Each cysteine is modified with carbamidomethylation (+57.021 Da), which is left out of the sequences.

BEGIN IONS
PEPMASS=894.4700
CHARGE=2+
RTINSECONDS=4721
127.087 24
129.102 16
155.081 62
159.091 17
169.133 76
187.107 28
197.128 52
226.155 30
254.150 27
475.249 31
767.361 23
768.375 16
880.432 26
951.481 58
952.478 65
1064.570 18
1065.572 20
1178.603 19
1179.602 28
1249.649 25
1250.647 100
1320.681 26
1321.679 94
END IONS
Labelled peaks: 475.249 (y(4)) | 767.361 (y(6)) | 880.432 (y(7)) | 951.481 (y(8)) | 1064.570 (y(9)) | 1178.603 (y(10)) | 1249.649 (y(11)) | 1320.681 (y(12)) | 129.102 (y(1)-H2O) | 187.107 (a(2)) | 254.150 (internal VGP) | 952.478 (y(8) isotope) | 1065.572 (y(9) isotope)
Peptide call: DVGPVAANLALYEAQEK (0.90)
PTMs: none | Formula: C79H126N20O27 | Calculated monoisotopic mass: 1786.9101 Da | Mass error: +8.6 ppm | Matched intensity: 43% | Bond coverage: 8 of 16 | Measured neutral mass: 1786.925 Da

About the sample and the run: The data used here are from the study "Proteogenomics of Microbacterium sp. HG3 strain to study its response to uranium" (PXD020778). The sample under study is from Microbacterium sp. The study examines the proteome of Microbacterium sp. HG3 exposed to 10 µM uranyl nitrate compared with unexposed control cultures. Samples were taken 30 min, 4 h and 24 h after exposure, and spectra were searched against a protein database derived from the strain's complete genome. Conditions of this sample: strain: HG3. Proteins were cut into peptides with trypsin. The instrument in this experiment was Q Exactive HF.